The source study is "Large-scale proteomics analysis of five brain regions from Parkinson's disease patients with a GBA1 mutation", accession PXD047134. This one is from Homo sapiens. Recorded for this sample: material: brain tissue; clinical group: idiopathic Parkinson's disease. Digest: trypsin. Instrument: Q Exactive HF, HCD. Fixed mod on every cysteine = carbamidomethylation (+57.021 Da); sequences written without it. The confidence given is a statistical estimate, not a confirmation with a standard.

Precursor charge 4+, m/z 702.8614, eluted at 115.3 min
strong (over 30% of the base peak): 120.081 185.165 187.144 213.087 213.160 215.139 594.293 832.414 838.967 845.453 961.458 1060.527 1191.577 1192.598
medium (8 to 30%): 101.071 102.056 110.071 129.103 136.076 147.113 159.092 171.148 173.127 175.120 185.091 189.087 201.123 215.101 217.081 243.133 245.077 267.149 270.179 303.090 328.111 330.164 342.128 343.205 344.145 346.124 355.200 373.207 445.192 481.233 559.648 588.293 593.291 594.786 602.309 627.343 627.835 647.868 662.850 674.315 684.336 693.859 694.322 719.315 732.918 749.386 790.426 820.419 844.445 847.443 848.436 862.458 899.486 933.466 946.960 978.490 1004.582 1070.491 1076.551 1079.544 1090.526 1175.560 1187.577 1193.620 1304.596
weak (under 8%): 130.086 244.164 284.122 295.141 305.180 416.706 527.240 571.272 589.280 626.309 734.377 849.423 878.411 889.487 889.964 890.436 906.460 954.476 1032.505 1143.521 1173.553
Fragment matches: 147.11 -> y1 +K; 244.16 -> y2 +P; 588.29 -> y5 +TEN; 899.49 -> y8 +PIT; 627.34 -> y11²⁺ +PEK; 662.85 -> y12²⁺ +A; 820.42 -> y15²⁺ +SEV; 527.24 -> b5; 626.31 -> b6 +V; 1070.49 -> b10; 1060.53 -> b20²⁺; 129.10 -> y1-H2O; 130.09 -> y1-NH3; 571.27 -> y5-NH3; 946.96 -> b18-NH3²⁺; 102.06 -> imm E
Peptide call: VPDTNVSLEDVSEVAPEKPITTENPK
Posterior probability: 90%
PTMs: none; Theoretical neutral mass: 2807.4076 Da; Precursor error: +3.1 ppm; Matched intensity: 13%; Bonds covered: 11 of 25; Protein match: Reticulon-3 (RTN3, O95197); Protein positions: 585-610; Species: Homo sapiens; Order not fixed by the main ion series: V1-N5, S7-D10, S12-V14, P16-K18, P19-I20, T22-N24